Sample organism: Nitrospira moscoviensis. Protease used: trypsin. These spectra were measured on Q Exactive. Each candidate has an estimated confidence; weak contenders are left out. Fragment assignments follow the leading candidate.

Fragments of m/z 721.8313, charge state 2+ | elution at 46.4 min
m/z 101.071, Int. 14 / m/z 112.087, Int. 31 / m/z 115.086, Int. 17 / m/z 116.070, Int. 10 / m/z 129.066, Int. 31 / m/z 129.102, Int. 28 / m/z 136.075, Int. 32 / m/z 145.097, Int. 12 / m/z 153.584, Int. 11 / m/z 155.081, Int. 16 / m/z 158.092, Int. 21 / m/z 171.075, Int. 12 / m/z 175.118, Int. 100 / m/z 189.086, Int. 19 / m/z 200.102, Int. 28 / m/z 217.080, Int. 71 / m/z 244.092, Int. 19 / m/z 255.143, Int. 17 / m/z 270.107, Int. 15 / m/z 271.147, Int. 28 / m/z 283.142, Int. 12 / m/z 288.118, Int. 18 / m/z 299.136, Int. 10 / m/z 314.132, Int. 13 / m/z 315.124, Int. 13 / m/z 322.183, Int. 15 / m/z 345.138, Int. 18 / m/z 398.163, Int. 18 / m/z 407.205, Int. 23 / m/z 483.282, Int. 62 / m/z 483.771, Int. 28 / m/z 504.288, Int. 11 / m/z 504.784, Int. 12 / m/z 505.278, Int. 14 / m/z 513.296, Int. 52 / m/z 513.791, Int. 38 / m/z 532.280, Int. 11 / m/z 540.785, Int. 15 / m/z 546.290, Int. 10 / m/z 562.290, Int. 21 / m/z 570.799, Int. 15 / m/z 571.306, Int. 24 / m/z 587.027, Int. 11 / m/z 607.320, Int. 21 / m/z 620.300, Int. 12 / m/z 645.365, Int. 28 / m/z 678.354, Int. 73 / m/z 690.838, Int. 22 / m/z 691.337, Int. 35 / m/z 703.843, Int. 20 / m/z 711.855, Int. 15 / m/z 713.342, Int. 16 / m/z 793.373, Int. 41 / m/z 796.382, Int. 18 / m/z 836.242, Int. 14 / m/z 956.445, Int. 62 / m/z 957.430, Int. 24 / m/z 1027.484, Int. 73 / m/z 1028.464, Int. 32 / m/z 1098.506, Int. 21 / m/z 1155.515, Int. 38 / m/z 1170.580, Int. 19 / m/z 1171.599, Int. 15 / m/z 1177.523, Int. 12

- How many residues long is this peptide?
  The peptide has 14 residues.

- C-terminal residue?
  That is arginine (R).

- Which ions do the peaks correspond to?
  175.118 = y1 +R; 407.205 = y3 +TM; 607.320 = y5 +TV; 678.354 = y6 +A; 793.373 = y7 +D; 956.445 = y8 +Y; 1027.484 = y9 +A; 1098.506 = y10 +A; 217.080 = b2 +TD; 288.118 = b3 +A; 345.138 = b4 +G; 158.092 = y1-NH3; 270.107 = b3-H2O; 398.163 = b5-H2O; 189.086 = a2; 200.102 = internal AGA; 244.092 = internal DAG; 112.087 = imm(R-NH3); 136.075 = imm(Y)

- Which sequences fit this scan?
  TDAGAAYDATVTMR
Certainty: confident, 99%
Other candidates: none in contention

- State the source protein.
  3-isopropylmalate dehydratase large subunit (leuC, A0A0K2GK01), residues 268 to 281.

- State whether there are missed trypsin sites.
  Missed cleavages: none.

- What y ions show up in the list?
  y1, y3, y5, y6, y7, y8, y9 and y10.

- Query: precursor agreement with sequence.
  Theoretical m/z 721.8326; mass error -1.9 ppm.